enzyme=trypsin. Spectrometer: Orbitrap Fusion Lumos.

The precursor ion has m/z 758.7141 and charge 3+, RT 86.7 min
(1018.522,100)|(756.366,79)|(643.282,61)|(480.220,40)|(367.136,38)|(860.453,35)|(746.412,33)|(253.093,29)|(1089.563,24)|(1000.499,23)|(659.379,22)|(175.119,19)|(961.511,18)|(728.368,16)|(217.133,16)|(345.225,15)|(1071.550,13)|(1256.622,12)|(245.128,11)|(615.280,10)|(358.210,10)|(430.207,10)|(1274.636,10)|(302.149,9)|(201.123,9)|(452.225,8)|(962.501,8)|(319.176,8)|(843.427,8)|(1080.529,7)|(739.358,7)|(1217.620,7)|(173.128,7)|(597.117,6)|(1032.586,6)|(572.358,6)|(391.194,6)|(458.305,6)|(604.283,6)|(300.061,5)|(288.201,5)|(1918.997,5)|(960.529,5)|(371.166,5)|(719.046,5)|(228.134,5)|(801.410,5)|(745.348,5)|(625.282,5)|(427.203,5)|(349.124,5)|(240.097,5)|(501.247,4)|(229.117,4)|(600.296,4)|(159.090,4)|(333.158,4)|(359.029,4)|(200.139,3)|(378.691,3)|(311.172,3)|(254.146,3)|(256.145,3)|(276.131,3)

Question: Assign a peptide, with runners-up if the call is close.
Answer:
- DHNIYLPFGQAGTNSSNIGIR (confidence 0.99)

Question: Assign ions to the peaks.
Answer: y1 at 175.119, y2 at 288.201, y3 at 345.225, y4 at 458.305, y5 at 572.358, y6 at 659.379, y7 at 746.412, y8 at 860.453, y9 at 961.511, y10 at 1018.522, y11 at 1089.563, y12 at 1217.620, y13 at 1274.636, b2 at 253.093, b3 at 367.136, b4 at 480.220, b5 at 643.282, b6 at 756.366, b6^2 at 378.691, b8 at 1000.499, b11 at 1256.622, y8-17 at 843.427, y10-17^2 at 501.247, y11-18 at 1071.550, b3-18 at 349.124, b5-18 at 625.282, a4 at 452.225, a6 at 728.368, NI-28 internal at 200.139, PF-28 internal at 217.133, NI internal at 228.134, PF internal at 245.128, PFG internal at 302.149, LPF internal at 358.210, NIY internal at 391.194, PFGQ internal at 430.207

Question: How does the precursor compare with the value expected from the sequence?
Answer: The m/z calculates to 758.7136, so the error is +0.7 ppm.

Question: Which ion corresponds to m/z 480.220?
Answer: The peak at m/z 480.220 is assigned to b4, which represents the first 4 residues (DHNI), charge 1+.

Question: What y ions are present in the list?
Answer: y1, y2, y3, y4, y5, y6, y7, y8, y9, y10, y11, y12 and y13.

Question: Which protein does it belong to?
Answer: Cytochrome P450 (g.37488, A0A1B6GSK5, Cuerna arida), residues 87 to 107; the same sequence is also encoded elsewhere (other genes: 1).